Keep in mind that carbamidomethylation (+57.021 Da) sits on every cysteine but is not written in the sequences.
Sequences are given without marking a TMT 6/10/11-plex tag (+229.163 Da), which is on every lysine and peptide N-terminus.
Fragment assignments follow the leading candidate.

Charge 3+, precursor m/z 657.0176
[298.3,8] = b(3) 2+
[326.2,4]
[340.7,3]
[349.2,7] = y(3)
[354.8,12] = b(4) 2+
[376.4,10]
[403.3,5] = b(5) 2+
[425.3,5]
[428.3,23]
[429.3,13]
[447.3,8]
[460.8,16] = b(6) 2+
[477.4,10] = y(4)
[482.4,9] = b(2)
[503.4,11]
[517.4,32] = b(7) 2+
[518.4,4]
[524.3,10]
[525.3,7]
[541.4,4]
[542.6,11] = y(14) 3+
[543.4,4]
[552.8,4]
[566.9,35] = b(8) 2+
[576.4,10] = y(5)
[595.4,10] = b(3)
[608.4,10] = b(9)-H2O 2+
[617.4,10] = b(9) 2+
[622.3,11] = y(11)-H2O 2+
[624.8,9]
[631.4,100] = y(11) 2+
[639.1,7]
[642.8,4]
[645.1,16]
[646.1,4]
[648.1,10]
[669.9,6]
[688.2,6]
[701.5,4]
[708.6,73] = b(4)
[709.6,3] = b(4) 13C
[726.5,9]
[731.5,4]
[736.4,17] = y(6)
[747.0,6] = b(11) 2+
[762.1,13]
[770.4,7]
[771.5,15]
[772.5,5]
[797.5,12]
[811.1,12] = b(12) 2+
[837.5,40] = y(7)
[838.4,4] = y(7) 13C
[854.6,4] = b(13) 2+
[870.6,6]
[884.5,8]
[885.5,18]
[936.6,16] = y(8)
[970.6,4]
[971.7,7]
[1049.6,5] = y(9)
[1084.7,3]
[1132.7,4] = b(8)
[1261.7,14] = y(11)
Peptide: N(+0.98)HLLPDIVTCVQSSR
Conf.: 95%
Formula: C81[13C]4H142N23[15N]O27S
Calculated mass: 1968.0302 Da
Precursor mass error: +0.4 ppm
Explained intensity: 63%
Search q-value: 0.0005
Source protein: Cancer-related nucleoside-triphosphatase (NTPCR, Q9BSD7)
Measured neutral mass: 1968.031 Da
Residues whose order the peaks leave open: S14-R15

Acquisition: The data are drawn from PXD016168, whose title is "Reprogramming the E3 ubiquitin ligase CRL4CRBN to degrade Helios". The analysed material came from Homo sapiens. Sample conditions: run type: fraction series; strain: Jurkat; material: cells; health: T-cell acute lymphoblastic leukemia cell line; time: 4 hours; tmt channels: vehicle (DMSO) x3, ALV1 1 µM, ALV2 1 µM; fraction: 18. Digestion of the proteins employed trypsin. Spectra were acquired by CID fragmentation; the instrument was Orbitrap Fusion Lumos. Fragment m/z values are accurate only to about 0.5.